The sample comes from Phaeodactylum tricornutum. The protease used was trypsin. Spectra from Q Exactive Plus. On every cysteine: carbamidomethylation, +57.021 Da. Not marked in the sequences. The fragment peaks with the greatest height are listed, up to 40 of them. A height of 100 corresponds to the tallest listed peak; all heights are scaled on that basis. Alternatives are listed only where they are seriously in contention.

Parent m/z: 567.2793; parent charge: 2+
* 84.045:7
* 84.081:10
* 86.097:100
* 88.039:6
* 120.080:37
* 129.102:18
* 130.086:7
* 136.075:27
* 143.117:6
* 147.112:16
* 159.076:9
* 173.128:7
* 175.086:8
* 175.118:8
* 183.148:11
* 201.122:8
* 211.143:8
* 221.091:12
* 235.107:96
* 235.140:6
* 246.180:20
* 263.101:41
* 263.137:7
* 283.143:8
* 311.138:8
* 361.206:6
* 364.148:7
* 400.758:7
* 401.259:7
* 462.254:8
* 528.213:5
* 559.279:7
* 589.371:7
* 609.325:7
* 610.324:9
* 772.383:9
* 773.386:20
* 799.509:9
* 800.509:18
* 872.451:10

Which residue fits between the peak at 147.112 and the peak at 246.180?
Subtraction gives 99.068, which matches the residue mass of valine (V) (99.068).

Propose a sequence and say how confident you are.
DFVYFTDVK
P(correct): 0.99
Other candidates: n/a

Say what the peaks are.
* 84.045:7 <?>
* 84.081:10 <immonium K-NH3>
* 86.097:100 <?>
* 88.039:6 <a1>
* 120.080:37 <immonium F>
* 129.102:18 <y1-H2O>
* 130.086:7 <y1-NH3>
* 136.075:27 <immonium Y>
* 143.117:6 <?>
* 147.112:16 <y1>
* 159.076:9 <?>
* 173.128:7 <?>
* 175.086:8 <?>
* 175.118:8 <?>
* 183.148:11 <?>
* 201.122:8 <?>
* 211.143:8 <?>
* 221.091:12 <?>
* 235.107:96 <a2>
* 235.140:6 <?>
* 246.180:20 <y2>
* 263.101:41 <b2>
* 263.137:7 <int. VY>
* 283.143:8 <int. YF-CO>
* 311.138:8 <int. YF>
* 361.206:6 <y3>
* 364.148:7 <int. FTD>
* 400.758:7 <?>
* 401.259:7 <?>
* 462.254:8 <y4>
* 528.213:5 <?>
* 559.279:7 <?>
* 589.371:7 <?>
* 609.325:7 <y5>
* 610.324:9 <?>
* 772.383:9 <y6>
* 773.386:20 <?>
* 799.509:9 <?>
* 800.509:18 <?>
* 872.451:10 <?>

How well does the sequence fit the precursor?
Calc. m/z 567.2793, error 0.0 ppm.

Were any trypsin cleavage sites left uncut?
Zero missed sites.

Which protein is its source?
GUN4-like domain-containing protein (PTTT1_LOCUS35405, A0A8J9TSA2), residues 3 to 11.

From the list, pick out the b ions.
b2.